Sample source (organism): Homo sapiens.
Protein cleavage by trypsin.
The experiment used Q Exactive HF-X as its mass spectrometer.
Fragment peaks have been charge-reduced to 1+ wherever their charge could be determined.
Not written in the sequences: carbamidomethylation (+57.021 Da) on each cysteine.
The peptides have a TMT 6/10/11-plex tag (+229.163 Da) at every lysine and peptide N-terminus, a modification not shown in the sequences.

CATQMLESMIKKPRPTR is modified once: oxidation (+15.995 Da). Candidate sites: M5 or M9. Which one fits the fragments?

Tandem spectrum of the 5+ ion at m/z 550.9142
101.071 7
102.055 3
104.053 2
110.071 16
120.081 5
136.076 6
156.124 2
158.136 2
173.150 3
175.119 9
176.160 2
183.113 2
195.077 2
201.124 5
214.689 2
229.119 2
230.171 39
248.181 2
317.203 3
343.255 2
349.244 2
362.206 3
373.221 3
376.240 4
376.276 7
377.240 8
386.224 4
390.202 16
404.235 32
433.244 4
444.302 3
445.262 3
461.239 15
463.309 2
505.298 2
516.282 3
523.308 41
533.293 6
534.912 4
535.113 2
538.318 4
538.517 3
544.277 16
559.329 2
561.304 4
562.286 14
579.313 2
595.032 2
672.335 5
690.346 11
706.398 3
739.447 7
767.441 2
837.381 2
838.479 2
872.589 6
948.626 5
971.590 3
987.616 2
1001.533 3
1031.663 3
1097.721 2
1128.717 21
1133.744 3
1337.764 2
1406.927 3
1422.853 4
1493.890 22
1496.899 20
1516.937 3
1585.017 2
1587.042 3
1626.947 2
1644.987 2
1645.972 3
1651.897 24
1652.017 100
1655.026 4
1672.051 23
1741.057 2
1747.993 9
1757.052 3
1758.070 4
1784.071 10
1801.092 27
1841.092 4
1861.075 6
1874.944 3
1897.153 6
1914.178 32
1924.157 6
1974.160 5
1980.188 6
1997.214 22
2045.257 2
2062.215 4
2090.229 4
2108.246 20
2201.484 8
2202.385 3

M5 accounts for y10 at 1672.051, y11 at 1801.092 and y12 at 1914.178, which M9 cannot do. The modification lies on M5, hence CATQM(ox)LESMIKKPRPTR.

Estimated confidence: almost certain, 99%
Peak labels:
175.119 → y1
373.221 → y3
1585.017 → y9
1672.051 → y10
1801.092 → y11
1914.178 → y12
390.202 → b1
461.239 → b2
562.286 → b3
690.346 → b4
837.381 → b5
1655.026 → y10-NH3
1784.071 → y11-NH3
1897.153 → y12-NH3
1997.214 → y13-CH4SO
544.277 → b3-H2O
672.335 → b4-H2O
362.206 → a1
433.244 → a2
101.071 → immonium Q
102.055 → immonium E
104.053 → immonium M
230.171 → tag ion